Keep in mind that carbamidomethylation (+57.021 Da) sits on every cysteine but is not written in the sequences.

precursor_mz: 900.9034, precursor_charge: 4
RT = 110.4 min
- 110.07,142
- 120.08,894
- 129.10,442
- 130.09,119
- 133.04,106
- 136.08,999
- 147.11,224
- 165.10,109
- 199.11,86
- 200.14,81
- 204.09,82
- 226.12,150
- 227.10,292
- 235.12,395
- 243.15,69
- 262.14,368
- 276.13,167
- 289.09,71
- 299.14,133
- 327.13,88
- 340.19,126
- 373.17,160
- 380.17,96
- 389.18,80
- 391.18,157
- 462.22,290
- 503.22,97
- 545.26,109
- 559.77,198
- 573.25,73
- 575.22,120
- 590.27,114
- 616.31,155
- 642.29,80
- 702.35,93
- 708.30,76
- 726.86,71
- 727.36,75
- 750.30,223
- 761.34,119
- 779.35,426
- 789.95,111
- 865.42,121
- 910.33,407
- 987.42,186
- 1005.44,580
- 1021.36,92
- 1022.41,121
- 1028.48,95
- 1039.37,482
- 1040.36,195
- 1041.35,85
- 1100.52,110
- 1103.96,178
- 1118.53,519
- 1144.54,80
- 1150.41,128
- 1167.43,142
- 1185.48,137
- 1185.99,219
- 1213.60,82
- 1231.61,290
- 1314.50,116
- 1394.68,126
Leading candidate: HPYFYAPELLYYANKYN[Ammonia-loss]GVFQECCQAEDK
Estimated probability: 0.35
Close rivals: HPYFYAPELLYYAN[Ammonia-loss]KYNGVFQECCQAEDK [0.35]; something else [0.30]
Assignments (first sequence):
mz,ion
110.07,imm. H
120.08,imm. F
129.10,y_1-H2O
130.09,y_1-NH3
133.04,imm. C(cam)
136.08,imm. Y
147.11,y_1
199.11,int(PE-CO)
227.10,int(PE)
235.12,b_2
243.15,int(NK)
262.14,y_2
276.13,int(FQ)
289.09,int(CQ)
299.14,int(YY-CO)
327.13,int(YY)
340.19,int(PEL)
373.17,y_3-H2O
380.17,b_3-H2O
389.18,int(KYN[Ammonia-loss])
391.18,y_3
462.22,y_4
503.22,b_8^2
559.77,b_9^2
573.25,y_5-NH3
575.22,y_9-H2O^2
590.27,y_5
616.31,b_10^2
642.29,int(PYFYA)
708.30,b_5
750.30,y_6
761.34,b_6-H2O
779.35,b_6
910.33,y_7
987.42,b_8-H2O
1005.44,b_8
1021.36,y_8-H2O
1022.41,y_17^2
1039.37,y_8
1100.52,b_9-H2O
1103.96,y_18^2
1118.53,b_9
1150.41,y_9-NH3
1167.43,y_9
1185.48,y_19^2
1185.99,y_19^2 isotope
1213.60,b_10-H2O
1231.61,b_10
1314.50,y_10
1394.68,b_11

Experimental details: The origin of the sample is Homo sapiens. Conditioned medium filtered and concentrated (10 kDa), ethanol-precipitated, trypsin in-solution digest, SPE desalting; 1 µg peptide on nano-RSLC C18 50 cm, 180 min gradient, Q Exactive Plus, DDA top15 HCD. Recorded for this sample: strain: LN308 glioblastoma cell line; material: conditioned medium (secretome); medium: serum-free DMEM; extract: ethanol-precipitated proteins, tryptic digest. Protease for the digest: trypsin. Acquired with HCD fragmentation.